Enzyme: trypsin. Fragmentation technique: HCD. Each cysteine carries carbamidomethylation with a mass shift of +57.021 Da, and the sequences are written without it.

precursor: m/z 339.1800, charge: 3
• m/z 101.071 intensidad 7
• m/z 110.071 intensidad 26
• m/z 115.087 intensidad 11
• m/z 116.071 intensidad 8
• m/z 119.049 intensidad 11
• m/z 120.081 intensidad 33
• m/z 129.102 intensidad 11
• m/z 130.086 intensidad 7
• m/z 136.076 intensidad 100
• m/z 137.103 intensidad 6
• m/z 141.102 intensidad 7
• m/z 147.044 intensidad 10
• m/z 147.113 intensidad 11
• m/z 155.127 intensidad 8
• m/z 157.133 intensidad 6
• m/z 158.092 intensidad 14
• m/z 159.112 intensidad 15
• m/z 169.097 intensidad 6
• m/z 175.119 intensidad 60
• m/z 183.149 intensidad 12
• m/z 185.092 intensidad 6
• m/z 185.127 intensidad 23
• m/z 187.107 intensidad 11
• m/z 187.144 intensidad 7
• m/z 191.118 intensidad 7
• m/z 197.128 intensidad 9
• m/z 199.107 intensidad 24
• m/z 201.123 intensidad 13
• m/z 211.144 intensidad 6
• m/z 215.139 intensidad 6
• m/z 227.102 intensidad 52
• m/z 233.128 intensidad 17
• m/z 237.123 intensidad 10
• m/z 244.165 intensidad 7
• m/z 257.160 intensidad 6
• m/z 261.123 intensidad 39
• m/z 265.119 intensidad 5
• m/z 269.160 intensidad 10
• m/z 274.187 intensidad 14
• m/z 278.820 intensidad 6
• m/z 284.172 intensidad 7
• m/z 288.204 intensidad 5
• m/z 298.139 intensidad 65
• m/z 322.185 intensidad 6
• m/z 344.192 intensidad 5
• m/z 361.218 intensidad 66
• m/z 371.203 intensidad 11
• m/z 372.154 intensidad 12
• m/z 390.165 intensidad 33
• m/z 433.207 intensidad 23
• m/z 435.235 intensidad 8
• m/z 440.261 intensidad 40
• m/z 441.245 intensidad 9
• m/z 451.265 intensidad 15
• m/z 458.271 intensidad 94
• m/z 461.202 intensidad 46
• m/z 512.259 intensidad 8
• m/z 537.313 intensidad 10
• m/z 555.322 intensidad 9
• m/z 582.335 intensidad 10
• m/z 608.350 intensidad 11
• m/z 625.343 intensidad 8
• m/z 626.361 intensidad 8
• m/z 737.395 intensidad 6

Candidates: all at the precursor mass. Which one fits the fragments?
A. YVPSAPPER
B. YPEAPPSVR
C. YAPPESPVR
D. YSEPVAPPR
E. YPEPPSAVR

Answer: B

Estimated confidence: probable
Ions assigned:
Y immonium	136.076
y4	458.271
y3	361.218
internal PEA	298.139
y1	175.119
internal PE	227.102
b4	461.202
y4-H2O	440.261
b2	261.123
b3	390.165
internal PE-CO	199.107
a4	433.207
a2	233.128
internal SV-CO	159.112
y1-NH3	158.092
y2	274.187
b3-H2O	372.154
y6-H2O	608.350
internal SV	187.107
y5-H2O	537.313
y5-H2O 2+	269.160
y4-NH3	441.245
y5	555.322
y6	626.361
internal AP-CO	141.102
internal PS	185.092
internal AP	169.097
y2-NH3	257.160
y7-H2O	737.395
y3-NH3	344.192